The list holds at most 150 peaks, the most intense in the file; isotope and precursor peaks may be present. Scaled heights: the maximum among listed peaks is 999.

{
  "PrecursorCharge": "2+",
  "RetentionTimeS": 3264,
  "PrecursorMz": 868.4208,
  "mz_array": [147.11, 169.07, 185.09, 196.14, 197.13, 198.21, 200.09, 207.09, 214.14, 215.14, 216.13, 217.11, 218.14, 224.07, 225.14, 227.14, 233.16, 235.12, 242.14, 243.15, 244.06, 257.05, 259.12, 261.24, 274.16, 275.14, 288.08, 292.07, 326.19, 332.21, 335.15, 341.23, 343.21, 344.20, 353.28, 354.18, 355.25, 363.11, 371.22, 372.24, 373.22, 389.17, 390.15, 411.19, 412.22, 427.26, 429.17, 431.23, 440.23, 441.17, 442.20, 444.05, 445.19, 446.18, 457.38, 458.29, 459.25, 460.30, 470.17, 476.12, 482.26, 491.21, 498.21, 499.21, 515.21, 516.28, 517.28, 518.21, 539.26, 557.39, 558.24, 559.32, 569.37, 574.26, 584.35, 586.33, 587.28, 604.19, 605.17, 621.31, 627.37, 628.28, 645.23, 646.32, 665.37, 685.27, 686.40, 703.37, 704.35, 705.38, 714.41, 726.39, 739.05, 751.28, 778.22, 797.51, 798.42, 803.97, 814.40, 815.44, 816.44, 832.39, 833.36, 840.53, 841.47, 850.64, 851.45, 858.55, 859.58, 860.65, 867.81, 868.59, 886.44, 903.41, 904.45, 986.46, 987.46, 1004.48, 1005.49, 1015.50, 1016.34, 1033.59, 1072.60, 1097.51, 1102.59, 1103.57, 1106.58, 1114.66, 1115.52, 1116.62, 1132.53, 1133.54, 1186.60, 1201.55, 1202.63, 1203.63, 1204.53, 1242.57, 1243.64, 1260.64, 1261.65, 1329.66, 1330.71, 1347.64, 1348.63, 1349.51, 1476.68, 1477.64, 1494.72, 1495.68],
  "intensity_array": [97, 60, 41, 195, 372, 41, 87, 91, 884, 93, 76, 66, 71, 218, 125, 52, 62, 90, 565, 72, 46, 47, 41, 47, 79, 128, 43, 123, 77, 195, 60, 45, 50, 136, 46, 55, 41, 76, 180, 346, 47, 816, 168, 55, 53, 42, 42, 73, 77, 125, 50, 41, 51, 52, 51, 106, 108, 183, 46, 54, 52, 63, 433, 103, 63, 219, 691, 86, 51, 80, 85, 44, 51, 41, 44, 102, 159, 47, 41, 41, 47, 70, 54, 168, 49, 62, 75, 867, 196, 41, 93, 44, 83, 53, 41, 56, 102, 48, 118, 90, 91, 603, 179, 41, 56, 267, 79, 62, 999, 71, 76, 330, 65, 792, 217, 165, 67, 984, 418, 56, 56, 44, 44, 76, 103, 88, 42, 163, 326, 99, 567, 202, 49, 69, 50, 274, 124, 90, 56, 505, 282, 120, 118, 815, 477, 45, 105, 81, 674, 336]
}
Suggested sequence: QLFSGAQTAEGEGAGGGAK (good)
Modified residues: none
Calculated monoisotopic mass: 1734.8173 Da
Error: +5.6 ppm
Share of listed intensity explained: 67%
Backbone bonds with an ion: 16 of 18
Protein match: Myosin-2 (MYH2, Q9UKX2)
Species: Homo sapiens
Precursor neutral mass: 1734.827 Da
Cleavage: one end was not made by the enzyme
Order taken from the database: Q1-L2, A14-G15
Fragment annotation: y1 at 147.11 | y2-H2O at 200.09 | a2 at 214.14 | y2 at 218.14 | b2-H2O at 224.07 | b2 at 242.14 | y3 at 275.14 | y4 at 332.21 | b3-H2O or y5-H2O at 371.22 | b3-NH3 or y5-NH3 at 372.24 | y5 or b3 at 389.17 | b4-H2O at 458.29 | b4-NH3 at 459.25 | y6 at 460.30 | b5-H2O at 515.21 | b5-NH3 at 516.28 | y7 at 517.28 | y7 13C at 518.21 | b6-H2O at 586.33 | b6-NH3 at 587.28 | y8-H2O at 628.28 | y8 at 646.32 | y9-H2O at 685.27 | y9-NH3 at 686.40 | y9 at 703.37 | b7-H2O at 714.41 | y17-H2O^2+ at 739.05 | y10-H2O at 814.40 | b8-NH3 at 816.44 | y10 at 832.39 | prec-H2O^2+ at 859.58 | y11 at 903.41 | y12-H2O at 986.46 | y12 at 1004.48 | y12 13C at 1005.49 | b10-H2O at 1015.50 | b10 at 1033.59 | b11-H2O at 1072.60 | y13-NH3 at 1115.52 | y13-NH3 13C at 1116.62 | y13 at 1132.53 | y13 13C at 1133.54 | y14-NH3 at 1186.60 | b12-H2O at 1201.55 | y14 at 1203.63 | y14 13C at 1204.53 | y15-H2O at 1242.57 | y15 at 1260.64 | y15 13C at 1261.65 | b14-H2O or y16-H2O at 1329.66 | y16 at 1347.64 | y16 13C at 1348.63 | y17-H2O at 1476.68 | y17 at 1494.72 | y17 13C at 1495.68

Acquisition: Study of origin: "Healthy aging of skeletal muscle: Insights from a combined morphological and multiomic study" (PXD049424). The sample was sourced from Homo sapiens. The proteins underwent trypsin digestion. Instrument and fragmentation method: Orbitrap Fusion Lumos, HCD. Fragment m/z values are accurate only to about 0.5.